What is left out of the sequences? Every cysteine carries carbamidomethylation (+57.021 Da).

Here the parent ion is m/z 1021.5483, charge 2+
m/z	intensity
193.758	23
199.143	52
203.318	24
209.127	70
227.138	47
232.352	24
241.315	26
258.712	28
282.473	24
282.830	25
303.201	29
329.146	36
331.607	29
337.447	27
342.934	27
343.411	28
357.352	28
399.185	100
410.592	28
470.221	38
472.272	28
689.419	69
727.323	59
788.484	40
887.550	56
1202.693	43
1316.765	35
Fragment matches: 303.201 (y3), 689.419 (y7), 788.484 (y8), 887.550 (y9), 1202.693 (y12), 227.138 (b2), 399.185 (b4), 470.221 (b5), 727.323 (b7), 209.127 (b2-H2O), 199.143 (a2), 329.146 (int AQE)
ID: [+42.0106]-LAGDAQELESVVVTTALGVK
How sure: 40%

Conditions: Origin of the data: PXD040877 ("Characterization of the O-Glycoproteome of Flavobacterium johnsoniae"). Biological source: Flavobacterium johnsoniae UW101. Experimental condition: strain: UW101; material: soluble fraction; extract: SDS-PAGE gel bands, trypsin digest. Proteins were cut into peptides with trypsin. Acquired on Orbitrap Fusion Lumos.